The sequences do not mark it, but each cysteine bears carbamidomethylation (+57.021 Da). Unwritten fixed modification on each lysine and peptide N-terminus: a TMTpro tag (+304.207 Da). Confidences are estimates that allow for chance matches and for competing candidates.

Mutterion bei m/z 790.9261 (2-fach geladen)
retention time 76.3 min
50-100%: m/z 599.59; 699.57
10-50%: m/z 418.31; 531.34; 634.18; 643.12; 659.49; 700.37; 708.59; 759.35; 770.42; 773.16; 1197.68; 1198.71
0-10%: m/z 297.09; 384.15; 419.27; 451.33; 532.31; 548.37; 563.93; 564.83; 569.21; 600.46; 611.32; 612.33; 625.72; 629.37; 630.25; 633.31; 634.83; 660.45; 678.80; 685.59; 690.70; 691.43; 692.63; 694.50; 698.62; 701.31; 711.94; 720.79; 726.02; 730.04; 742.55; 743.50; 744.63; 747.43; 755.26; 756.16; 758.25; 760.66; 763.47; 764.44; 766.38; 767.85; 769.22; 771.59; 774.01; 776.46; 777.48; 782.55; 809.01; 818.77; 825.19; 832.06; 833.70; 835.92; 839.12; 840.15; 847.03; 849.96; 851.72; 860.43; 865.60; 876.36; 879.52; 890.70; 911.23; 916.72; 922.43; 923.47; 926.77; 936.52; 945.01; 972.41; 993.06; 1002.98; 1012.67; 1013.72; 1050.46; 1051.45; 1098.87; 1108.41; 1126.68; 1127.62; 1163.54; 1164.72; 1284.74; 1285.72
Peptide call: LIQQPQNASMF (fairly confident, 85%)
Modified residues: only the fixed ones | Molecular formula: C64[13C]7H114N16[15N]2O20S | Mass error: +1.5 ppm | Explained intensity: 23% | Bonds covered: 7 of 10 | Protein match: 4-aminobutyrate aminotransferase, mitochondrial (ABAT, P80404) | Protein positions: 115-125 | Order not shown by the fragments: Q4-Q6, M10-F11
Matched peaks:
531.34  b2
770.42  b4-17
659.49  b3
1197.68  b8
1198.71  b8 M+1
418.31  b1
1050.46  y9
1284.74  b9
1012.67  b6
1285.72  b9 M+1
1051.45  y9 M+1
532.31  b2 M+1
1126.68  b7
1127.62  b7 M+1
1013.72  b6 M+1
660.45  b3 M+1
922.43  y8
771.59  b4-17 M+1
419.27  b1 M+1
1163.54  y10
384.15  y3
297.09  y2
569.21  y5

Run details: Sample source (organism): Homo sapiens. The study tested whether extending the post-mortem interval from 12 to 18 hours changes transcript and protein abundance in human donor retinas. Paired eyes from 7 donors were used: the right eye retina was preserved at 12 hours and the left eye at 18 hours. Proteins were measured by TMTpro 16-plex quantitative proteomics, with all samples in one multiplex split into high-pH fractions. Experimental condition: material: retina (macular punch inferior to fovea); mixed in multiplex: post-mortem interval 12 h and 18 h, 7 donors; fraction: high pH fraction 28% acetonitrile. Digest: trypsin. Mass spectrometer: Orbitrap Eclipse. Fragmentation method: CID. The fragment scans are low resolution (about ±0.5 m/z).